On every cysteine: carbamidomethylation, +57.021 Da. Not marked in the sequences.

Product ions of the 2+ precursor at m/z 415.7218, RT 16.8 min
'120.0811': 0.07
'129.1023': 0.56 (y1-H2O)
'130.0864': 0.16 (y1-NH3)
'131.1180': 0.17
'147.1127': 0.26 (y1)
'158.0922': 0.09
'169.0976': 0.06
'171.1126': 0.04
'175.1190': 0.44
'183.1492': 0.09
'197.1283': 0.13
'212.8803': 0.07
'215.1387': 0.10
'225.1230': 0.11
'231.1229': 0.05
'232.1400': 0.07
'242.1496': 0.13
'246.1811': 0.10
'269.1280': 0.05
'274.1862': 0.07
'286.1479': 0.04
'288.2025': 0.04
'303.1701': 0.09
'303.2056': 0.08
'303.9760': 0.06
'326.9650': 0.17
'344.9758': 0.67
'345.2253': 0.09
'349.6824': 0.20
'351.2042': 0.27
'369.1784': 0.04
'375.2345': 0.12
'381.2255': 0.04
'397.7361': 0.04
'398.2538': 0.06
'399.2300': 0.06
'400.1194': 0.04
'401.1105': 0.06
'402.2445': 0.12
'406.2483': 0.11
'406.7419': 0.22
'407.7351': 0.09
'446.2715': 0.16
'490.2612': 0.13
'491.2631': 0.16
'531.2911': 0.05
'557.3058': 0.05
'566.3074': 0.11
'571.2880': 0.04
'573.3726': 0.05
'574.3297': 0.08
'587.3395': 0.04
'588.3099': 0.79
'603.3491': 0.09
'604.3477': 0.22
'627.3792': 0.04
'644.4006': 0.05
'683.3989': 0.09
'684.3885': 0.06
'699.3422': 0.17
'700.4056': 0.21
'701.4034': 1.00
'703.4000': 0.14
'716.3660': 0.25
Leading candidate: KQTDPNK (35%); else DALENLR (20%)
More than one sequence is compatible with the scan.
Measured neutral mass: 829.429 Da

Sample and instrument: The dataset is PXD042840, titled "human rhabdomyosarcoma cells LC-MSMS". This sample is of Homo sapiens origin. Recorded for this sample: strain: RD cell line; EV-A71 strain H; material: cells; medium: DMEM with 2% FBS; treatment: EV-A71 infection + vehicle (PBS); dose: MOI 0.01; time: 24 h. Enzyme used for proteolysis: trypsin. Instrument: Q Exactive HF, HCD.